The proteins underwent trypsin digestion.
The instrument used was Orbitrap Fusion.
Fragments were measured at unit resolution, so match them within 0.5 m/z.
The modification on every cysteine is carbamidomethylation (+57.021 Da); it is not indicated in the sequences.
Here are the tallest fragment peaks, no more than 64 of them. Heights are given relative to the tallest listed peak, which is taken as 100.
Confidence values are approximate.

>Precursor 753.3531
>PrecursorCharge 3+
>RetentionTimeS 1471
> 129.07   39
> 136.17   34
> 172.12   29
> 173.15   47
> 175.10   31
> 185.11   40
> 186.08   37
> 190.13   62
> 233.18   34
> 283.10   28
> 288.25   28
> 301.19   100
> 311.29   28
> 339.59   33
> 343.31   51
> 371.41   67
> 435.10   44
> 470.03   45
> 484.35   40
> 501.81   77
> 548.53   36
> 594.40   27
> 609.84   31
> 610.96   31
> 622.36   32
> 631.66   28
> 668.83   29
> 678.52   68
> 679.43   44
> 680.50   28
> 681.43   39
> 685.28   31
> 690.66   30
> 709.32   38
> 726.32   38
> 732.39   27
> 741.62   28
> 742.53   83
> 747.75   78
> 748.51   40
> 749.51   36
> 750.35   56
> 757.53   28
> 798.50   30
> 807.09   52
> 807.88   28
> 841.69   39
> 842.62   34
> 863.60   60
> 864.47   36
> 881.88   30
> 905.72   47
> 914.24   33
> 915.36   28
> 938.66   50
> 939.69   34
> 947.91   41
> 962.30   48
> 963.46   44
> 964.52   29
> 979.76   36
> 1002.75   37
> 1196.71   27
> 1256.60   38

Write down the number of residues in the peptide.
20 amino acid residues.

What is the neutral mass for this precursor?
2257.037 Da; that is (m/z − 1.00728) times 3.

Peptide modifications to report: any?
Yes (oxidation on M19).

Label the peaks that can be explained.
[(175.10, "y1+"), (548.53, "y4+"), (742.53, "y6+"), (681.43, "y12++"), (807.09, "y14++"), (863.60, "y15++"), (914.24, "y16++"), (609.84, "y16+++"), (979.76, "y17++"), (173.15, "b2+"), (301.19, "b3+"), (1256.60, "b12+"), (283.10, "b3-H2O+"), (732.39, "a7+"), (747.75, "parent-H2O+++"), (136.17, "imm Y")]

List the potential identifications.
DGQMTINHTSGNPYGHIIM[Oxidation]R [firm, 99%]

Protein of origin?
Phospho-2-dehydro-3-deoxyheptonate aldolase, Trp-sensitive (aroH, P57224), residues 214 to 233.